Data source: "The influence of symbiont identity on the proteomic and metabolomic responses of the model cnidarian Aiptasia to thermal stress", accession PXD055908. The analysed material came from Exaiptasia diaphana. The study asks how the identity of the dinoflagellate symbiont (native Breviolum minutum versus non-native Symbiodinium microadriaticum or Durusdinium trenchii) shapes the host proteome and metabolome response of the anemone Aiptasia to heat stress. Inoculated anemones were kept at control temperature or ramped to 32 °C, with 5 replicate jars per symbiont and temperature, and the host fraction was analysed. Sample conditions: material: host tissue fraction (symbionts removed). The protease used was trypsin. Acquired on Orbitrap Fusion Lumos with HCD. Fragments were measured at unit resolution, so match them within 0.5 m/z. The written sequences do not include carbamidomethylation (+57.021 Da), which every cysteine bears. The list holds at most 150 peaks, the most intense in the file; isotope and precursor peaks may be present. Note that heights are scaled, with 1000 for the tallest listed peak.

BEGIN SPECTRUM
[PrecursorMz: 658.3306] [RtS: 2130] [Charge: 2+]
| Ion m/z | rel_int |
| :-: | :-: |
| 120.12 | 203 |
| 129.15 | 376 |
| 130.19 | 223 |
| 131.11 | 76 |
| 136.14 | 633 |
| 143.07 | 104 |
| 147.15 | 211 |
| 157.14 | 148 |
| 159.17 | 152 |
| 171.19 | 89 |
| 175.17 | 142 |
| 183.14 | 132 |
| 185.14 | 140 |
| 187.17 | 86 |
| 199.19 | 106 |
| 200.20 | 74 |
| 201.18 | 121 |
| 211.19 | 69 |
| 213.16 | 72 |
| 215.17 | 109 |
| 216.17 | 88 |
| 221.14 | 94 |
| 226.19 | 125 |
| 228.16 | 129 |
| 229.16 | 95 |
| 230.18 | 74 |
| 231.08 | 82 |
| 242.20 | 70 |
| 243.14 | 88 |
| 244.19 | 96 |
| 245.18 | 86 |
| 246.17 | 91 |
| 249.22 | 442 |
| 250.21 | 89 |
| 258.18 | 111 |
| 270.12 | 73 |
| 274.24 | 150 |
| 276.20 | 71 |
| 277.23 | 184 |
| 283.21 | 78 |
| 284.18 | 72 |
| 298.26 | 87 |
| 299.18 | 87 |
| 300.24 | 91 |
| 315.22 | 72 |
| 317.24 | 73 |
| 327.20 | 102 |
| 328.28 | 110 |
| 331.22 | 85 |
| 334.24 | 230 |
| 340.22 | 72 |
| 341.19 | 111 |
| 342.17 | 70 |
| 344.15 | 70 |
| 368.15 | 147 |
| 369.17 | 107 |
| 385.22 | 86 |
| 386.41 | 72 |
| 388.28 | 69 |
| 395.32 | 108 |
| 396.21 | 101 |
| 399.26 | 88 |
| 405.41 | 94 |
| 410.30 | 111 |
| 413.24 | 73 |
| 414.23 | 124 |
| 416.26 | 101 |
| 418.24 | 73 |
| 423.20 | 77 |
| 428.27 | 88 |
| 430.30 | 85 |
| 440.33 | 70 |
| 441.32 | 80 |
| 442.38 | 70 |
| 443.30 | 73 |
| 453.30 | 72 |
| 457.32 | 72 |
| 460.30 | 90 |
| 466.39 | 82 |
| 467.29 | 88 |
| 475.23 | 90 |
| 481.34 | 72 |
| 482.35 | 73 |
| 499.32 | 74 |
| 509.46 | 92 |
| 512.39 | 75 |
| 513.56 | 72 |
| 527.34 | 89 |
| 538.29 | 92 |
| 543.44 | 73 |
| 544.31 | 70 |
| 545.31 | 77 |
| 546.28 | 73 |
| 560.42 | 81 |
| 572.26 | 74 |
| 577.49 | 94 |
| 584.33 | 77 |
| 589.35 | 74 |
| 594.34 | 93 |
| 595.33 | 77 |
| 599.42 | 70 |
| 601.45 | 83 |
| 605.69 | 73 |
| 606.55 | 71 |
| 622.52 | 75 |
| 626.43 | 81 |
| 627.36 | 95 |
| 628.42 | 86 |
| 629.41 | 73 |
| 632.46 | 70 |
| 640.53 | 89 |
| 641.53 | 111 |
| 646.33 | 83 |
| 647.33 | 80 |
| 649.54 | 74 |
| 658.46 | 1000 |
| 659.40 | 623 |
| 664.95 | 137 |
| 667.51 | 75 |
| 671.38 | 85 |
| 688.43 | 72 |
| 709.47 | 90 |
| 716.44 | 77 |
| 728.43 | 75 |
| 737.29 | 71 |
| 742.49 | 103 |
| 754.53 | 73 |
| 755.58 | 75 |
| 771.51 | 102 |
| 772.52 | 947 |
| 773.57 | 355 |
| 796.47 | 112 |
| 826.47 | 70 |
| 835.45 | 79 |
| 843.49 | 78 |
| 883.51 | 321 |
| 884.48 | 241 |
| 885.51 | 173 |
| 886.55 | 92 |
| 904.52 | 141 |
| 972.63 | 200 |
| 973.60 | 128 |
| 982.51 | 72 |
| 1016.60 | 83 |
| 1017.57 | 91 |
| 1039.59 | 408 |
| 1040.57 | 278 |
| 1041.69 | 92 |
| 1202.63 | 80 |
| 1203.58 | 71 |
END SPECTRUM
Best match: IYGVSSDQATFK [confident]
Modifications: none | Calculated monoisotopic mass: 1314.6456 Da | Explained intensity: 22% | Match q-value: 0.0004 | Protein's organism: Exaiptasia diaphana | Neutral mass: 1314.647 Da
Fragment annotation:
- 147.15: y1
- 395.32: y3
- 466.39: y4
- 594.34: y5
- 709.47: y6
- 796.47: y7
- 883.51: y8
- 982.51: y9
- 1039.59: y10
- 1202.63: y11
- 277.23: b2
- 334.24: b3
- 129.15: y1-18
- 276.20: y2-18
- 589.35: b6-18
- 249.22: a2
- 120.12: imm F
- 136.14: imm Y
- 1040.57: y10+i
- 1203.58: y11+i